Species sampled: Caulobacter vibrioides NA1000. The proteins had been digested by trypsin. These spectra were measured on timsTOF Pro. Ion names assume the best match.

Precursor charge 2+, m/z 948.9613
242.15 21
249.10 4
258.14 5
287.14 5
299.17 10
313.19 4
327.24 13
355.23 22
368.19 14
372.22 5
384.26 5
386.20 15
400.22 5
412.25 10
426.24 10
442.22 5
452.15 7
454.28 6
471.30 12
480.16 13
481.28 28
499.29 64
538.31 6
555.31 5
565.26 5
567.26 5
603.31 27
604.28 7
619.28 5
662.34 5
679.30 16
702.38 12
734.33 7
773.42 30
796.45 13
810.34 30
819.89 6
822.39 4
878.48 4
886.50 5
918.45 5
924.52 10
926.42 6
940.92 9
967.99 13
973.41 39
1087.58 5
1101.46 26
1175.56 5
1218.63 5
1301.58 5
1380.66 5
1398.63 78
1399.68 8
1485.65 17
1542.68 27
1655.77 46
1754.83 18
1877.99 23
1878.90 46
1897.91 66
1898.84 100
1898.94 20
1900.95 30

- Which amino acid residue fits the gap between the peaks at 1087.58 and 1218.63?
  A residue mass of 131.04, that of methionine (M), matches the observed gap of 131.05.

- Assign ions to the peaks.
  1398.63 y11 | 499.29 b6 | 1655.77 y14 | 973.41 y7 | 810.34 y6 | 481.28 b6-H2O | 1542.68 y13 | 1101.46 y8 | 355.23 b4 | 242.15 b3 | 1754.83 y15 | 1485.65 y12 | 679.30 y5 | 796.45 b9 | 924.52 b10 | 412.25 b5 | 426.24 internal PSLQ | 734.33 y12-H2O 2+ | 1218.63 b12 | 384.26 a5 | 258.14 internal IGS | 565.26 y4 | 1087.58 b11 | 1301.58 y10

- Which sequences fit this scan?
  AAVIGSPSLQYMNQMMR (99%)
Likely interfering peptide: M[Oxidation]SMNPFC[Carbamidomethyl]EIAVEEAVR [z=2] - 480.16 b4 | 603.31 y5 | 702.38 y6 | 773.42 y7 | 886.50 y8 | 1175.56 y10